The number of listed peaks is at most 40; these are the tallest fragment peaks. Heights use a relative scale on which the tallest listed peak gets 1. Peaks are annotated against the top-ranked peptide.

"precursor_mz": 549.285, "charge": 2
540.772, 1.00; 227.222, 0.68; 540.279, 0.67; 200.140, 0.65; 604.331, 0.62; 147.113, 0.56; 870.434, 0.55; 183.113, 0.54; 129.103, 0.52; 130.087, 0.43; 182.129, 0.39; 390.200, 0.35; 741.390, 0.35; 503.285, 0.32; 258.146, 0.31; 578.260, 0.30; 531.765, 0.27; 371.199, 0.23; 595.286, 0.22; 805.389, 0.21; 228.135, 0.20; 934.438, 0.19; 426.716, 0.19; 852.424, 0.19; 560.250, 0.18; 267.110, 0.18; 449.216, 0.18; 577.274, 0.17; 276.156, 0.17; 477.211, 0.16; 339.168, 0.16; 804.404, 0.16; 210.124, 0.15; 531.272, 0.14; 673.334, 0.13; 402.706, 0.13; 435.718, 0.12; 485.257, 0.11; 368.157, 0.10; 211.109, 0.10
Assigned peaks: precursor-NH3^2 at 540.77 | precursor-H2O^2 at 540.28 | a2 at 200.14 | y5 at 604.33 | y1 at 147.11 | y7 at 870.43 | y1-H2O at 129.10 | y1-NH3 at 130.09 | y3 at 390.20 | y6 at 741.39 | y4 at 503.29 | y2-H2O at 258.15 | b5-NH3 at 578.26 | y6^2 at 371.20 | b5 at 595.29 | b7-NH3 at 805.39 | b2 at 228.14 | b8-NH3 at 934.44 | y7-H2O^2 at 426.72 | y7-H2O at 852.42 | internal-EH at 267.11 | b5-H2O at 577.27 | y2 at 276.16 | b4-NH3 at 477.21 | b3-H2O at 339.17 | b7-H2O at 804.40 | b2-H2O at 210.12 | b7-H2O^2 at 402.71 | y7^2 at 435.72 | y8^2 at 485.26 | internal-EHT at 368.16 | b2-NH3 at 211.11
Peptide call: QVEHTLNEK
ID confidence: 99%
Mods: none | Elemental formula: C46H76N14O17 | Matched intensity: 79% | Cleavages seen: 8 of 8 | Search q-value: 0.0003 | Organism: Danio rerio | Order not shown by the fragments: none

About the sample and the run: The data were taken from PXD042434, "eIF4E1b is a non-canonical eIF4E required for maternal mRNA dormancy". Sample organism: Danio rerio. Protease used: trypsin. MS/MS fragmentation: HCD.